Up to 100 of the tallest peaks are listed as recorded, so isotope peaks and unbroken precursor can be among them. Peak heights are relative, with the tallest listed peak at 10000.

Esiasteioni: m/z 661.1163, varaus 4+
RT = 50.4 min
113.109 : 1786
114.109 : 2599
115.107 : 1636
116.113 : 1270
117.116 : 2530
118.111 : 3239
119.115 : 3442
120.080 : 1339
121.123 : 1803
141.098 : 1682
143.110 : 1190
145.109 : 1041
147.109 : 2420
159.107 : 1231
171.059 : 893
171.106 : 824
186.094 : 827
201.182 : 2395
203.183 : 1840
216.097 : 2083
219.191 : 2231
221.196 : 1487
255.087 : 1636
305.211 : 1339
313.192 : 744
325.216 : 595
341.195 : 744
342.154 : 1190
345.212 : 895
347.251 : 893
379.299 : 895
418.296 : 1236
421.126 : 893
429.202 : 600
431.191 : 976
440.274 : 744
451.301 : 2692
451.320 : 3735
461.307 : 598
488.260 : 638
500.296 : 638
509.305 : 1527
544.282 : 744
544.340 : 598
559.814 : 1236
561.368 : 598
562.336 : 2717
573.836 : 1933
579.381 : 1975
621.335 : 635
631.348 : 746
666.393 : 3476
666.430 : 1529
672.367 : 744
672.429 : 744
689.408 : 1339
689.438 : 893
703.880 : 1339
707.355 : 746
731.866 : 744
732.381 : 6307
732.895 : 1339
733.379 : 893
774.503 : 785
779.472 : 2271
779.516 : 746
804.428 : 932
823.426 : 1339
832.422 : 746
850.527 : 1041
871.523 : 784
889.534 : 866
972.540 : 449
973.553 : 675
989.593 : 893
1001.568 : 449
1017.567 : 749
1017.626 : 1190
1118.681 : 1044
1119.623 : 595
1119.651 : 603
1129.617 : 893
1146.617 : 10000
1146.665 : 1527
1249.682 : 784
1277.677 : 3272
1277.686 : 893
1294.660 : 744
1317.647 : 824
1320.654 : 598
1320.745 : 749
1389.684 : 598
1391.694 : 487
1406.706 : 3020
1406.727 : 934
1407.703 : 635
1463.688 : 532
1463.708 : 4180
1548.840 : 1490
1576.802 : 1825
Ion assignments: 113.11 -> reporter ion, 114.11 -> reporter ion, 115.11 -> reporter ion, 116.11 -> reporter ion, 117.12 -> reporter ion, 118.11 -> reporter ion, 119.12 -> reporter ion, 121.12 -> reporter ion, 345.21 -> b3++, 418.30 -> b1, 451.32 -> y1, 500.30 -> b6-H2O++, 509.31 -> b6++, 561.37 -> y2-H2O, 573.84 -> b7++, 579.38 -> y2, 689.44 -> b3, 703.88 -> b9++, 732.38 -> b10++, 804.43 -> y12-NH3++, 823.43 -> b12-H2O++, 832.42 -> b12++, 850.53 -> y5, 871.52 -> b5-H2O, 889.53 -> b5, 1129.62 -> b7-NH3, 1146.67 -> b7, 1277.69 -> b8, 1389.68 -> b9-NH3, 1406.73 -> b9, 1548.84 -> a11, 1576.80 -> b11
Interpretation: [+304.2054]-LRDISQEMEGLSQALSQK[+304.2054]
Reliability: 0.99
Chemical formula: C98[13C]14H193N31[15N]2O37S
Monoisotopic mass: 2640.4366 Da
Explained intensity: 37%
Bonds covered: 13 of 17
Source protein: Golgb1 protein (Golgb1, B2RWW2)
Residues: 855-872
Protein's organism: Mus musculus

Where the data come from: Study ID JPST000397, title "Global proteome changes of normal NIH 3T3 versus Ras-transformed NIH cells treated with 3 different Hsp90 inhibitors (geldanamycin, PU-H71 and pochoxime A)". The sample under study is from Mus musculus. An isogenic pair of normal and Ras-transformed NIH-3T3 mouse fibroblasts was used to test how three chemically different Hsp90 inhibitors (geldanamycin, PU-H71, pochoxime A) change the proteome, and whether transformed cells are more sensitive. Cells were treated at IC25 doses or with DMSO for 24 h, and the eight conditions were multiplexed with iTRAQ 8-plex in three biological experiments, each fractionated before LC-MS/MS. Conditions of this sample: material: cultured fibroblast cells; time: 24 h treatment; medium: DMEM with 10% fetal bovine serum; mixed in run: normal NIH-3T3 and Ras-transformed NIH-3T3 cells treated with vehicle (DMSO), geldanamycin, PU-H71 or pochoxime A. Protease used: trypsin. Measurements were performed with TripleTOF 5600 as the instrument.